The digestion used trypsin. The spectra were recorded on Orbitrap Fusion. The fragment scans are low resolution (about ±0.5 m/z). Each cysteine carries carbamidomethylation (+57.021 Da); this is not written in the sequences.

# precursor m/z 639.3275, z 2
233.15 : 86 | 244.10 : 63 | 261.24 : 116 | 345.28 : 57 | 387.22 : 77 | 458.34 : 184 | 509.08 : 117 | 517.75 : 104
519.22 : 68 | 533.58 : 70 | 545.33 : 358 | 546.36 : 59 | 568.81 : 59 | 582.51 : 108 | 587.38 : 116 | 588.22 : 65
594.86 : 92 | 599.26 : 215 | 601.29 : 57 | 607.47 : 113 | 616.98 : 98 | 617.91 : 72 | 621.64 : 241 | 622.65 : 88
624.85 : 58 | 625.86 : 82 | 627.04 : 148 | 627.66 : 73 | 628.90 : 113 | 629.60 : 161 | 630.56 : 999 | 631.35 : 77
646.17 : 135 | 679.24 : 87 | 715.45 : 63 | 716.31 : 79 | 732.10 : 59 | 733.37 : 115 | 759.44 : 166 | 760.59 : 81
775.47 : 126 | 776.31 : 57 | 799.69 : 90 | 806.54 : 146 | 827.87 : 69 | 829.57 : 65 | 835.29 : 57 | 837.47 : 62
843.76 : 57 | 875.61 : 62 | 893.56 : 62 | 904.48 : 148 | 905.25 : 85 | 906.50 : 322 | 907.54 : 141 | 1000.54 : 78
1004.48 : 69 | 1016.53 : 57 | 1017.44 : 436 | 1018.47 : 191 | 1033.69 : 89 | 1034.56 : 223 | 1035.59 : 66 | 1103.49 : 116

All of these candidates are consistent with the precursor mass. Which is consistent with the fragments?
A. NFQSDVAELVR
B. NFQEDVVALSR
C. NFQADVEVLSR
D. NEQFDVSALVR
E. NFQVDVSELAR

Answer: D
The matched b and y ions number 7 for A, 8 for B, 4 for C, 13 for D and 4 for E.

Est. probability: 99%
Fragment matches:
- 244.10: b(2)
- 387.22: y(3)
- 458.34: y(4)
- 517.75: y(9)++
- 519.22: b(4)
- 545.33: y(5)
- 546.36: y(5) isotope
- 582.51: y(10)++
- 630.56: p-H2O++
- 715.45: b(6)-H2O
- 716.31: b(6)-NH3
- 733.37: b(6)
- 759.44: y(7)
- 760.59: y(7) isotope
- 906.50: y(8)
- 907.54: y(8) isotope
- 1004.48: b(9)
- 1016.53: y(9)-H2O
- 1017.44: y(9)-NH3
- 1018.47: y(9)-NH3 isotope
- 1034.56: y(9)
- 1035.59: y(9) isotope
- 1103.49: b(10)